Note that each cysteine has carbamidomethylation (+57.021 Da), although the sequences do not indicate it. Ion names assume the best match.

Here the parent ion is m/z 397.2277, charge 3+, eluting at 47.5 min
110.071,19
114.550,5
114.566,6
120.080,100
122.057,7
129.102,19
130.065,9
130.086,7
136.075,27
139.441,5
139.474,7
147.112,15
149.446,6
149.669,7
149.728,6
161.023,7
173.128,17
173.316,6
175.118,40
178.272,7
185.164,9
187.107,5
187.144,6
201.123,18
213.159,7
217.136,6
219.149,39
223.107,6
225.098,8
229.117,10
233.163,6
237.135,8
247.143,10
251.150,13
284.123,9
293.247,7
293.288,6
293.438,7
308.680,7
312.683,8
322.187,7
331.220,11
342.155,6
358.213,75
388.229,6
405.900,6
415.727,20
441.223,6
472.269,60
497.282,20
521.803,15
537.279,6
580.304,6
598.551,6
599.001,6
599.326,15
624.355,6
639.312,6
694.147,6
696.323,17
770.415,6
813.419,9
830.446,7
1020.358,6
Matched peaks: 175.118 (y1+), 331.220 (y2+), 308.680 (y5++), 358.213 (y6++), 830.446 (y7+), 415.727 (y7++), 472.269 (y8++), 521.803 (y9++), 247.143 (b2+), 599.326 (y5-NH3+), 813.419 (y7-NH3+), 219.149 (a2+), 185.164 (internal VI-CO), 201.123 (internal ID-CO), 213.159 (internal VI), 229.117 (internal ID), 120.080 (F immonium)
Shortlist:
#1 FVIDVGVERR: 99%
PTMs: none | Elemental formula: C53H88N16O15 | Error: -0.2 ppm | Bonds covered: 7 of 9 | Source protein: Putative pre-mRNA-splicing factor ATP-dependent RNA helicase DHX32 (DHX32, Q7L7V1) | Position in protein: 354-363 | Organism: Homo sapiens

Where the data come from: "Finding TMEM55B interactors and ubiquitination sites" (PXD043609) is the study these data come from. Organism: Homo sapiens. The sample: strain: U2OS; material: cells; genotype: overexpression of TMEM55B-GFP; extract: GFP immunoprecipitation, gel bands. Protease: trypsin. The measurements used Orbitrap Fusion Lumos as the mass spectrometer and HCD for fragmentation.